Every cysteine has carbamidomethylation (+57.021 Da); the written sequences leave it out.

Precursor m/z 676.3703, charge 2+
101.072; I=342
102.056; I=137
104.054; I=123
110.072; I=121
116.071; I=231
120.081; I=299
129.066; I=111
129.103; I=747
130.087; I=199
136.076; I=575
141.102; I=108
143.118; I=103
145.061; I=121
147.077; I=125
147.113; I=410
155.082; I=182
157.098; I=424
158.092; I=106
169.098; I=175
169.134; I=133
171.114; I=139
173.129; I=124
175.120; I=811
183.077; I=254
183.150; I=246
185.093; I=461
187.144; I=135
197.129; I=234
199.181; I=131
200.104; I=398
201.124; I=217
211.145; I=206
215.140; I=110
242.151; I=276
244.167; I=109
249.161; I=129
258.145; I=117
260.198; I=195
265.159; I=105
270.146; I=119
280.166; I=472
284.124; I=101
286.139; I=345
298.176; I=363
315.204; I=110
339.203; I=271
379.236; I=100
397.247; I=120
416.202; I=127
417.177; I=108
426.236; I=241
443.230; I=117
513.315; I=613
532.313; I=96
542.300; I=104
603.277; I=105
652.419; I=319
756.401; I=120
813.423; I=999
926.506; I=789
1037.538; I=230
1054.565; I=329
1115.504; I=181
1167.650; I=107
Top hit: SPLQLGNEPLQR (prob. 99%)
Elemental formula: C58H98N18O19 | Precursor mass error: +0.4 ppm | Matched intensity: 43% | Organism: Homo sapiens | Order not shown by the fragments: S1-P2, N7-E8, P9-Q11
Interpreted peaks: 101.07 -> imm Q; 102.06 -> imm E; 157.10 -> a(2); 158.09 -> y(1)-NH3; 175.12 -> y(1); 185.09 -> b(2); 280.17 -> b(3)-H2O; 298.18 -> b(3); 339.20 -> int(PLQ); 426.24 -> b(4); 513.32 -> y(4); 756.40 -> y(6); 813.42 -> y(7); 926.51 -> y(8); 1037.54 -> y(9)-NH3; 1054.57 -> y(9); 1167.65 -> y(10)

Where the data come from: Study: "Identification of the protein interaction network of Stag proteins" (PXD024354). Sample from Homo sapiens. The proteins were cleaved with trypsin. MS/MS acquired on Q Exactive. Multiply charged fragments may be listed at their singly charged m/z, since the data were charge-deconvoluted.